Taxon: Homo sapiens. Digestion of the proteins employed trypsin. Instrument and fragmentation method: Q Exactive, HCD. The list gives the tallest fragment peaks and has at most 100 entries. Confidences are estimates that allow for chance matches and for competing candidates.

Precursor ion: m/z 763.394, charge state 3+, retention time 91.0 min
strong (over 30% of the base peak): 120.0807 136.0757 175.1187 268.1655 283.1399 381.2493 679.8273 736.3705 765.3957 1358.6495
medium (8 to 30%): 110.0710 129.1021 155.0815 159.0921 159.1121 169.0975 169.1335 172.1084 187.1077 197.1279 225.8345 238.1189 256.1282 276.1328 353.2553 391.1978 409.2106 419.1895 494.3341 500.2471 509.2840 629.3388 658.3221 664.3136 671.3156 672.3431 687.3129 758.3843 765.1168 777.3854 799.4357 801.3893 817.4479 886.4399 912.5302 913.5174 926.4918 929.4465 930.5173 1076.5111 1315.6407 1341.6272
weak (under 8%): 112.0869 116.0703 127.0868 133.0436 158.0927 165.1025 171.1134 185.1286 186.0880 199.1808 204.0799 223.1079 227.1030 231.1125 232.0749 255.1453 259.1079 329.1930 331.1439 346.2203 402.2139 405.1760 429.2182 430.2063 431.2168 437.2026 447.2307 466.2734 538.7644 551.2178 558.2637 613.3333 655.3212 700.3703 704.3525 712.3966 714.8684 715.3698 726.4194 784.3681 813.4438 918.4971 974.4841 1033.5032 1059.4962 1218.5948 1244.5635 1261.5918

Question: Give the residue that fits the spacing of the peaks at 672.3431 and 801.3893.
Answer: The spacing of 129.0462 matches glutamate (E), whose residue mass is 129.0426.

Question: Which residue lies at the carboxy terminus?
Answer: Arginine, i.e. R.

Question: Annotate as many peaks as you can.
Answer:
mz,ion
175.1187,y1 +R
346.2203,y2 +K(carb)
509.2840,y3 +Y
255.1453,y3^2+
672.3431,y4 +Y
801.3893,y5 +E
929.4465,y6 +Q
1076.5111,y7 +F
538.7644,y7^2+
1261.5918,y9 +GQ
1358.6495,y10 +P
679.8273,y10^2+
736.3705,y11^2+ +I
926.4918,y15^2+
187.1077,b2 +VS
437.2026,b4 +SY
817.4479,b8
158.0927,y1-NH3
329.1930,y2-NH3
165.1025,y2-NH3^2+
655.3212,y4-NH3
784.3681,y5-NH3
1059.4962,y7-NH3
1244.5635,y9-NH3
1341.6272,y10-NH3
671.3156,y10-NH3^2+
169.0975,b2-H2O
256.1282,b3-H2O
419.1895,b4-H2O
799.4357,b8-H2O
159.1121,a2
409.2106,a4
127.0868,internal PG-CO
155.0815,internal PG
169.1335,internal PV-CO
171.1134,internal VA
185.1286,internal AL
186.0880,internal GQ
197.1279,internal PV
268.1655,internal PVA
276.1328,internal QF
283.1399,internal PGQ
381.2493,internal PVAL
405.1760,internal FQE
430.2063,internal PGQF
494.3341,internal PVALI
558.2637,internal PGQFQ
687.3129,internal PGQFQE
112.0869,imm(R-NH3)
120.0807,imm(F)
136.0757,imm(Y)

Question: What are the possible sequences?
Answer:
#1 VSSYPVALIPGQFQEYYK(carb)R | 0.90

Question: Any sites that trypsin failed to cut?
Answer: None.